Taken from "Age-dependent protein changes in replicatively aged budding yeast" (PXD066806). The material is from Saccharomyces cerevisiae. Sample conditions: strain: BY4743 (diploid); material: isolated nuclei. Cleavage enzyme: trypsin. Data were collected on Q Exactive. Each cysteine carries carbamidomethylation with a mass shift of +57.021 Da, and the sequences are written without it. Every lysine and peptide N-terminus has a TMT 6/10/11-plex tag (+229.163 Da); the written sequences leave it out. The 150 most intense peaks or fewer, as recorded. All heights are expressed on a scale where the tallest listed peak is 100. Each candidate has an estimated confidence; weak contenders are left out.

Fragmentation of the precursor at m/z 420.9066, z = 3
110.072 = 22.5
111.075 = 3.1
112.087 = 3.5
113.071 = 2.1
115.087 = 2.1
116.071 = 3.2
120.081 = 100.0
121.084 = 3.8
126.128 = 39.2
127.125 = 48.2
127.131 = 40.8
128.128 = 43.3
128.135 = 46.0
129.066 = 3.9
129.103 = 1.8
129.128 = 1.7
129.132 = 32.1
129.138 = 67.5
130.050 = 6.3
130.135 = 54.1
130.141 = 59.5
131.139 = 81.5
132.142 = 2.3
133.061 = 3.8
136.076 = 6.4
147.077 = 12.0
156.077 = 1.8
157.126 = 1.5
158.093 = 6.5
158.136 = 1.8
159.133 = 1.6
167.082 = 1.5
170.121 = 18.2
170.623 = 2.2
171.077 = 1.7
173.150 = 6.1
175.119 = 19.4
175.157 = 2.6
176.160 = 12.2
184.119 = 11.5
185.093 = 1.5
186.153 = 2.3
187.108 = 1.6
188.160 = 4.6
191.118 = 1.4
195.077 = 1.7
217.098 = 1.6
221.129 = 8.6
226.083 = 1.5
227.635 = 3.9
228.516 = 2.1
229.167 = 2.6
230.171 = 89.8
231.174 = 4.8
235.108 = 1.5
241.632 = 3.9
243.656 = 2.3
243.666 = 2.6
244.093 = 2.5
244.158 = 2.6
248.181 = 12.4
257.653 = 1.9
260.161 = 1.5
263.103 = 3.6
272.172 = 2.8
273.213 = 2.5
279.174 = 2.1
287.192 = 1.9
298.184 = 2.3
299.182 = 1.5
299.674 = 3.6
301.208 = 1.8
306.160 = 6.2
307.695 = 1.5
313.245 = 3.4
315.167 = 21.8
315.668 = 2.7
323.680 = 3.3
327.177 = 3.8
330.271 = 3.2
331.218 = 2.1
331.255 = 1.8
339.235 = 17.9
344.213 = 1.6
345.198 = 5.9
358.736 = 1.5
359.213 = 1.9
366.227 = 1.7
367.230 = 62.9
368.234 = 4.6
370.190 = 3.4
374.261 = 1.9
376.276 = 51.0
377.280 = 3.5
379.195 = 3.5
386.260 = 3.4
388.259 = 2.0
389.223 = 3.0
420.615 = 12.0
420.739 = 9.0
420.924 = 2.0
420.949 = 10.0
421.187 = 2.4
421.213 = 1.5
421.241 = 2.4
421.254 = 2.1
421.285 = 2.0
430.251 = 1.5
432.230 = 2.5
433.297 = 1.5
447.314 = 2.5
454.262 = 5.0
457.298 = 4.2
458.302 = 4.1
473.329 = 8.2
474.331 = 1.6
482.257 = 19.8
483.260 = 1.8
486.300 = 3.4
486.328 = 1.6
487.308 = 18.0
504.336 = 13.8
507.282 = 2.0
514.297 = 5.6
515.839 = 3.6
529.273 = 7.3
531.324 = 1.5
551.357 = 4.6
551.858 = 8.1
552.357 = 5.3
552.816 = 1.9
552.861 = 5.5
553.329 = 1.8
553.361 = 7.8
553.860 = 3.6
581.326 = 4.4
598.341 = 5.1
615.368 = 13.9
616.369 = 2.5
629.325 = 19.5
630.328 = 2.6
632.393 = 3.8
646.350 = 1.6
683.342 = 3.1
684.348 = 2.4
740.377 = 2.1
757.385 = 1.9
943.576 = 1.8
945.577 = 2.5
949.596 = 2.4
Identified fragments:
376.276 y1 +K
433.297 y2 +G
504.336 y3 +A
632.393 y4 +Q
367.230 b1 +H
184.119 b1++
514.297 b2 +F
257.653 b2++
629.325 b3 +D
315.167 b3++
757.385 b4 +Q
379.195 b4++
486.328 y3-H2O
487.308 y3-NH3
244.158 y3-NH3++
615.368 y4-NH3
306.160 b3-H2O++
370.190 b4-H2O++
339.235 a1
486.300 a2
129.066 int. AG
235.108 int. FD-CO
244.093 int. DQ
263.103 int. FD
110.072 imm. H
120.081 imm. F
230.171 whole tag
126.128 tag reporter
127.125 tag reporter
127.131 tag reporter
128.128 tag reporter
128.135 tag reporter
129.128 tag reporter
129.132 tag reporter
129.138 tag reporter
130.135 tag reporter
130.141 tag reporter
131.139 tag reporter
111.075 imm. H 13C
121.084 imm. F 13C
132.142 tag reporter 13C
231.174 whole tag 13C
315.668 b3++ 13C
368.234 b1 13C
377.280 y1 13C
616.369 y4-NH3 13C
630.328 b3 13C
Putative IDs: {"HFDQAGK": 0.80}